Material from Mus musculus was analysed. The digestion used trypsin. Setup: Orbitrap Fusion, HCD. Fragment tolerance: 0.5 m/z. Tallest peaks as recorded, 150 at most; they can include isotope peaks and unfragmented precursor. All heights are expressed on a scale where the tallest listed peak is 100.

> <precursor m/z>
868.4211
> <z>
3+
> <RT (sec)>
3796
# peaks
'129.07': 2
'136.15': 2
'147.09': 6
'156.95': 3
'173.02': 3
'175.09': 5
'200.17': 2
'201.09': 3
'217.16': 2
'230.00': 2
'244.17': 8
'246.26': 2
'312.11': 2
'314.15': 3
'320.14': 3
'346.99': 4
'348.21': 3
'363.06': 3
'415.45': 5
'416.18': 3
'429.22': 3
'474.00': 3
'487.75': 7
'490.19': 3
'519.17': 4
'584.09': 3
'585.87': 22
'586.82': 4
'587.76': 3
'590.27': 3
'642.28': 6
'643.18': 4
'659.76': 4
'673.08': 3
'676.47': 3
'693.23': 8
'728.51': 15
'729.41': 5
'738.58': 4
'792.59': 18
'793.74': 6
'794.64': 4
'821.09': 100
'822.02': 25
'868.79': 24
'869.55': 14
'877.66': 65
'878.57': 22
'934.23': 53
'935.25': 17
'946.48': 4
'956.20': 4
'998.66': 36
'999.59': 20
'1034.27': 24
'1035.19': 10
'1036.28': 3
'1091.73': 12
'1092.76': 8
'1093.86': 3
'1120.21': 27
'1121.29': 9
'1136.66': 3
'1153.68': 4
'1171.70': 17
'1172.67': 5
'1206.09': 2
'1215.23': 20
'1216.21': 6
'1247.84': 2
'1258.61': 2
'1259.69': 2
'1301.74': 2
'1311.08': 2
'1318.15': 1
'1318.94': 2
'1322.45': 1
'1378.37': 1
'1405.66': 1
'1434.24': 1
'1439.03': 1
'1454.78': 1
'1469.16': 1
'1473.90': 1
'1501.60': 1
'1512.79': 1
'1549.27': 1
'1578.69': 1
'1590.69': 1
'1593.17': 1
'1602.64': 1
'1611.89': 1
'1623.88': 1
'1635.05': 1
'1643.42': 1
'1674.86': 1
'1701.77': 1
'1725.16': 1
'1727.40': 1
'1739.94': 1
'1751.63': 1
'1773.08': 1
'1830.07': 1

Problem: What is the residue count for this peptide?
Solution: 26 residues.

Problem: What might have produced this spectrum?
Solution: SSSCGDAELLGQATLPVGSPSRPMSR
Estimated confidence: near certain
Alternative assignments: none

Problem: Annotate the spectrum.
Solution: 490.19 y4, 487.75 y9^2, 585.87 y11^2, 642.28 y12^2, 728.51 y14^2, 792.59 y15^2, 821.09 y16^2, 877.66 y17^2, 934.23 y18^2, 998.66 y19^2, 1034.27 y20^2, 1091.73 y21^2, 1120.21 y22^2, 1258.61 y25^2, 1153.68 y11-17, 519.17 b6-18, 590.27 b7-18, 147.09 a2, 244.17 y2-18 or b3-18, 1171.70 y23^2 or b24^2, 1215.23 b25^2 or y24^2

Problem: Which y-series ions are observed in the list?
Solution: y4, y9, y11, y12, y14, y15, y16, y17, y18, y19, y20, y21, y22 and y25.

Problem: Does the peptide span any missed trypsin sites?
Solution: No missed sites.

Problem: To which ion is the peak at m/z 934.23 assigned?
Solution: m/z 934.23 is identified as y18^2, representing the last 18 residues (LLGQATLPVGSPSRPMSR), charge 2+.

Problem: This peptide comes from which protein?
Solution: Phospholipid transfer protein C2CD2L (C2cd2l, Q80X80), residues 356 to 381.